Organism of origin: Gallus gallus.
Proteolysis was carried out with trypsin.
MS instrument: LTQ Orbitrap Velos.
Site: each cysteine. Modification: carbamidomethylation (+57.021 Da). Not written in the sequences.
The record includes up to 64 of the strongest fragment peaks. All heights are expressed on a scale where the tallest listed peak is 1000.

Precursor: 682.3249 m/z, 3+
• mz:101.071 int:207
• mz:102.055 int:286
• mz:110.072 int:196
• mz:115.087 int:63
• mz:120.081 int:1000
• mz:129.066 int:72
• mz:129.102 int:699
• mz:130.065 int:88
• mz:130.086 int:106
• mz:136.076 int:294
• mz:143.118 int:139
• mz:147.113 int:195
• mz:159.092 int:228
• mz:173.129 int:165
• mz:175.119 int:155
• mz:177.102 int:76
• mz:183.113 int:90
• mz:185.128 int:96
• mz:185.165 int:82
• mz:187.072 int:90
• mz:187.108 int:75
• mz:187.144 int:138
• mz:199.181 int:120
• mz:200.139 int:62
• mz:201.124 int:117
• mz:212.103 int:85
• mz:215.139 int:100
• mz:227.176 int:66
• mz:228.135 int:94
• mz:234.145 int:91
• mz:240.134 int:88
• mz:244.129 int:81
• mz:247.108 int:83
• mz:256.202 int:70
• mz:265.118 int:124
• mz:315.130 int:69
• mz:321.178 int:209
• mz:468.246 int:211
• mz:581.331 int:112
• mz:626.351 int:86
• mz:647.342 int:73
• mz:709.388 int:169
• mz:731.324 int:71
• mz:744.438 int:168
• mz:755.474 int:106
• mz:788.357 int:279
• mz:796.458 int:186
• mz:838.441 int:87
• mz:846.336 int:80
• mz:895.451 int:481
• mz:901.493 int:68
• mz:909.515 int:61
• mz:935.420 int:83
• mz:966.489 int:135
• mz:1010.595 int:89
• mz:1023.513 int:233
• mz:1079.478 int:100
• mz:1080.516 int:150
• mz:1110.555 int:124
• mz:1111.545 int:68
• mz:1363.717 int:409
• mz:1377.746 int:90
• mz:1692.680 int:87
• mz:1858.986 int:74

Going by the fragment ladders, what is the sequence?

From precursor m/z 682.3249 and charge 3+, the neutral mass comes to 2043.953 Da.

y-ion series, C-terminus onward, starting at 19.018 (water plus a proton):
y1 147.113: +128.095 = K
y2 234.145: +87.032 = S
y3 321.178: +87.033 = S
y4 468.246: +147.068 = F
y5 581.331: +113.085 = L/I
y6 709.388: +128.057 = Q
y7 838.441: +129.053 = E
y8 895.451: +57.010 = G
y9 966.489: +71.038 = A
y10 1023.513: +57.024 = G
y11 1110.555: +87.042 = S
Mass difference, last y ion to MH+: 934.41 = a stretch that the mass alone does not identify

The b series is read from the N-terminus and starts from a proton (1.007):
b2 244.129: +243.122 = possibly D + K, or R + S (order not shown)
b? 788.357: +544.228 = a stretch that the mass alone does not identify
b? 935.420: +147.063 = F
b? 1079.478: +144.058 = possibly G + S (order not shown)

Sequence with mass gaps: <gap 243.122><gap 544.228>FSGAGEQLFSSK. Read L as L or I.

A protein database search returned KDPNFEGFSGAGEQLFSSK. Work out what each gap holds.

243.122 = KD (calculated 243.122)
544.228 = PNFEG (calculated 544.228)
The whole peptide comes to 2043.954 Da, against 2043.953 measured.

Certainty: 99%
Fragment ions:
| m/z | ion |
|---|---|
| 120.081 | F immonium |
| 129.102 | y1-H2O |
| 895.451 | y8 |
| 102.055 | E immonium |
| 788.357 | b7 |
| 1023.513 | y10 |
| 468.246 | y4 |
| 321.178 | y3 |
| 101.071 | Q immonium |
| 147.113 | y1 |
| 709.388 | y6 |
| 966.489 | y9 |
| 1110.555 | y11 |
| 581.331 | y5 |
| 130.086 | y1-NH3 |
| 1079.478 | b10 |
| 234.145 | y2 |
| 838.441 | y7 |
| 935.420 | b8 |
| 244.129 | b2 |
| 315.130 | int GEQ |